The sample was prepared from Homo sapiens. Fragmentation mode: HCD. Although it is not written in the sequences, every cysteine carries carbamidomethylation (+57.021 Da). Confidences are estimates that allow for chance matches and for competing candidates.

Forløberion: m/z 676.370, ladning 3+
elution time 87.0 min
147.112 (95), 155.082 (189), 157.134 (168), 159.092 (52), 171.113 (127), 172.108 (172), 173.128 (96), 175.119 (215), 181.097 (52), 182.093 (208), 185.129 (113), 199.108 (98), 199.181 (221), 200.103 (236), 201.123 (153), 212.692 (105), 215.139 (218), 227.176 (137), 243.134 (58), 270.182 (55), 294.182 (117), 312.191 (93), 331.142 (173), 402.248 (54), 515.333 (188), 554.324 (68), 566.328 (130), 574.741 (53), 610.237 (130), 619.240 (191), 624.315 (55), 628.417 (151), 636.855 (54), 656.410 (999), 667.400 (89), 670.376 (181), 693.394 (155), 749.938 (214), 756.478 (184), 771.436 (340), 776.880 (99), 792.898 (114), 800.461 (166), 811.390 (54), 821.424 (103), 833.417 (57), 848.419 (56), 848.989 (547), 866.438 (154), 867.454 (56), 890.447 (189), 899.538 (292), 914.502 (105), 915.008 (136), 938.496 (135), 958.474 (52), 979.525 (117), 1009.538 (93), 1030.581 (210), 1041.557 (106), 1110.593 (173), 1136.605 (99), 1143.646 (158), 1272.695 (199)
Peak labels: 175.119 y1 +R, 656.410 y6, 771.436 y7 +D, 899.538 y8 +K, 1030.581 y9 +M, 1143.646 y10 +L, 1272.695 y11 +E, 636.855 y11^2, 693.394 y12^2 +I, 749.938 y13^2 +L, 800.461 y14^2 +T, 848.989 y15^2 +P, 566.328 y15^3, 914.502 y16^2 +M, 200.103 b2 +QA, 331.142 b3 +M, 182.093 b2-18, 624.315 b6-18, 866.438 b8-18, 979.525 b9-18, 172.108 a2, 670.376 parent-18^3, 171.113 int(PT-28), 181.097 int(PT-18), 199.108 int(PT), 199.181 int(LI-28), 215.139 int(TL), 227.176 int(LI), 243.134 int(IE), 294.182 int(PTL-18), 312.191 int(PTL), 667.400 int(PTLIEL), 915.008 y16^2 isotope
Top hit: QAMPTLIELMKDPSVVVR
Assignment confidence: confident, 99%
PTMs: none | Chemical formula: C89H155N23O26S2 | Calculated monoisotopic mass: 2026.0955 Da | Explained intensity: 65% | Bond coverage: 12 of 17 | Protein: Importin subunit beta-1 (KPNB1, Q14974) | Protein's organism: Homo sapiens | Observed mass: 2026.088 Da | Order not fixed by the main ion series: Q1-A2, P13-V17